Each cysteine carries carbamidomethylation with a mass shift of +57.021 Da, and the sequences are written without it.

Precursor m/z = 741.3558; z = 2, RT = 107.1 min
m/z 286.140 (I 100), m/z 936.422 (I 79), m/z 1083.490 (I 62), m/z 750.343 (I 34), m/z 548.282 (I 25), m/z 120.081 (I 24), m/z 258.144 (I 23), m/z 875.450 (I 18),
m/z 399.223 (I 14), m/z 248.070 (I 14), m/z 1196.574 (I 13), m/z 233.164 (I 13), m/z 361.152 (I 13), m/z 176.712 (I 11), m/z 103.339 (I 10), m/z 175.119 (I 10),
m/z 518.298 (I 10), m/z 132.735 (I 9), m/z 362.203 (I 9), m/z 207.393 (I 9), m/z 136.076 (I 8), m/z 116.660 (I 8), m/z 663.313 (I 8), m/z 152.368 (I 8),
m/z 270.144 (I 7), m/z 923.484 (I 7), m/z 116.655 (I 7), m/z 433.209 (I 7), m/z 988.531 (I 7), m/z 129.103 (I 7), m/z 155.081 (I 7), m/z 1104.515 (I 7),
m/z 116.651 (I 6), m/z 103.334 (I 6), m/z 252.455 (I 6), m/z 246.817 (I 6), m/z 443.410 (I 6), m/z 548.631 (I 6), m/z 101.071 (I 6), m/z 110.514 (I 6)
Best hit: DGLLFWSDWGSAK, 0.99
Modifications: none
Chemical formula: C70H96N16O20
Theoretical neutral mass: 1480.6987 Da
Bonds covered: 7 of 12
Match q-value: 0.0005
Protein match: Prolow-density lipoprotein receptor-related protein 1 (Lrp1, A0A2B4SF45)
Protein positions: 1537-1549
Species: Stylophora pistillata
Neutral mass: 1480.697 Da
Fragment assignments:
362.203 → y4
548.282 → y5
663.313 → y6
750.343 → y7
936.422 → y8
1083.490 → y9
1196.574 → y10
286.140 → b3
399.223 → b4
129.103 → y1-H2O
258.144 → a3
120.081 → immonium F

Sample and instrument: Source species: Stylophora pistillata. The study maps spatial protein–protein interactions among the organic matrix proteins embedded in the skeleton of the stony coral Stylophora pistillata. Cleaned, powdered skeleton was chemically cross-linked with BS3, then decalcified in EDTA, giving EDTA-soluble and EDTA-insoluble protein fractions. Cross-linked peptides were identified by tandem mass spectrometry to build interaction networks. Conditions of this sample: material: skeleton (cleaned skeletal powder); treatment: BS3 cross-linking; extract: EDTA-soluble skeletal organic matrix. Digestion protease: trypsin. These spectra were measured on Q Exactive HF.